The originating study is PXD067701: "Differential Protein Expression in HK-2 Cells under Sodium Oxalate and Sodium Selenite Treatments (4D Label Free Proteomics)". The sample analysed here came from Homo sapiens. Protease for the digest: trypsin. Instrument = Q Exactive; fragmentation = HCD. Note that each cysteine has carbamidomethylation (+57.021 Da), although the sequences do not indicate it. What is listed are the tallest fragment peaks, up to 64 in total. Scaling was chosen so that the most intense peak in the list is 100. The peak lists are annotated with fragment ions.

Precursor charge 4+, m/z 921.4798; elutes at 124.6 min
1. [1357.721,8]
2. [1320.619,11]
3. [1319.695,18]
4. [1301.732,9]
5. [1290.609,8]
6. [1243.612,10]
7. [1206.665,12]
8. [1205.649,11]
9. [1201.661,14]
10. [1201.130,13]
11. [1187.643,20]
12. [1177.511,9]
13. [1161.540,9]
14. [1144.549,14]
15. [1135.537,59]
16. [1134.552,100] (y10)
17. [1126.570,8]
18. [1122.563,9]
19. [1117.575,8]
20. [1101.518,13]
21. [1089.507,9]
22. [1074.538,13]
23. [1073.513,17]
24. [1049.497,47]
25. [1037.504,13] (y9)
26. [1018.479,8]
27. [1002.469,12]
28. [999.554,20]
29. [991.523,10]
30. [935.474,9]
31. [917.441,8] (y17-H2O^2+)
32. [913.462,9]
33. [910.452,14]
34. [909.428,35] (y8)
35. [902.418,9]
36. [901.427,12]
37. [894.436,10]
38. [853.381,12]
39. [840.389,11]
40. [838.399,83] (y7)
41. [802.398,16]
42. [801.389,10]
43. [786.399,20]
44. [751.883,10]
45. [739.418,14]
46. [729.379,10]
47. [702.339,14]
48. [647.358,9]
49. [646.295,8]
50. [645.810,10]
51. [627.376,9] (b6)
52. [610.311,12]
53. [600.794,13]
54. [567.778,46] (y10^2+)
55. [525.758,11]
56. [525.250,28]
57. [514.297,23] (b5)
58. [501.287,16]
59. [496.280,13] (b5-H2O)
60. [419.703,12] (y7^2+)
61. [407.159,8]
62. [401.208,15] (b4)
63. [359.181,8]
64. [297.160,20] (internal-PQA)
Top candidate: ALDTLIQSGPALSHLVSQTTAQMGQPQAPMGSYQR
Conf.: 60%